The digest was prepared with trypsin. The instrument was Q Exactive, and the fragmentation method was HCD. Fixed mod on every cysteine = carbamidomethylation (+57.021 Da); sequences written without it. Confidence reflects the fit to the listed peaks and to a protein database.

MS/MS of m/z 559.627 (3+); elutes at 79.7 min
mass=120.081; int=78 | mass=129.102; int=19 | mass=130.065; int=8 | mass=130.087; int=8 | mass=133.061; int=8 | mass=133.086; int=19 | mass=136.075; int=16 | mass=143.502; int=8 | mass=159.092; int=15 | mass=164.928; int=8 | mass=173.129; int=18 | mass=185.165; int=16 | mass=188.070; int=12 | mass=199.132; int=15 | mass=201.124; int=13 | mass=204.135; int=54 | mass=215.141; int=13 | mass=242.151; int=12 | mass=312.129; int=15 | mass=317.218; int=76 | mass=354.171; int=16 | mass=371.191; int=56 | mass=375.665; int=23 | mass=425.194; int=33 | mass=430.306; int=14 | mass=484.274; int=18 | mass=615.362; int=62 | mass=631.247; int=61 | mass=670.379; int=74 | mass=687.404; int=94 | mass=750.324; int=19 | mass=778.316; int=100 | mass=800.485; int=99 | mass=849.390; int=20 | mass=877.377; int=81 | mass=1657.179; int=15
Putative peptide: SSHTW(diox)FVLQEILGK (85%)
Modifications: dioxidation on W5 | Molecular formula: C77H117N19O23 | Monoisotopic mass: 1675.8570 Da | Bonds covered: 8 of 13
Peak labels:
778.316 → b_6
800.485 → y_7
687.404 → y_6
877.377 → b_7
120.081 → imm F
317.218 → y_3
670.379 → y_6-NH3
631.247 → b_5
371.191 → LQE internal
204.135 → y_2
849.390 → a_7
129.102 → y_1-H2O
750.324 → a_6
484.274 → LQEI internal
159.092 → imm W
312.129 → b_3
430.306 → y_4
242.151 → LQ internal
130.087 → y_1-NH3